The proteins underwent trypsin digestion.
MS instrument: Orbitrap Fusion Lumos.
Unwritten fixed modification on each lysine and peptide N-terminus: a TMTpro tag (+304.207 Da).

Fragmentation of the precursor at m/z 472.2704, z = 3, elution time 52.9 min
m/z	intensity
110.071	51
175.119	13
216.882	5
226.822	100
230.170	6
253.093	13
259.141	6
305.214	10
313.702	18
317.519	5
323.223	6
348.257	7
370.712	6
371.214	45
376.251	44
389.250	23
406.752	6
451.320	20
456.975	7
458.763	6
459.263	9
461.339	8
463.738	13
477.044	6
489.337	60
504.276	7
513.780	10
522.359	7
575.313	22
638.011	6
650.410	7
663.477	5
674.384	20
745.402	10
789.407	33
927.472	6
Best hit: AIHDVADLTR (confidence 99%)
Elemental formula: C55[13C]7H104N16[15N]2O19; Theoretical neutral mass: 1413.7901 Da; Precursor mass error: -0.5 ppm; Matched intensity: 64%; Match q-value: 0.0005; Observed mass: 1413.789 Da; Order taken from the database: L8-T9
Peaks accounted for: 175.119 [y_1]; 389.250 [y_3]; 504.276 [y_4]; 575.313 [y_5]; 674.384 [y_6]; 789.407 [y_7]; 463.738 [y_8^2+]; 376.251 [b_1]; 489.337 [b_2]; 313.702 [b_3^2+]; 371.214 [b_4^2+]; 513.780 [b_7^2+]; 259.141 [y_2-17]; 348.257 [a_1]; 461.339 [a_2]; 253.093 [int. HD]; 110.071 [imm. H]; 305.214 [tag ion]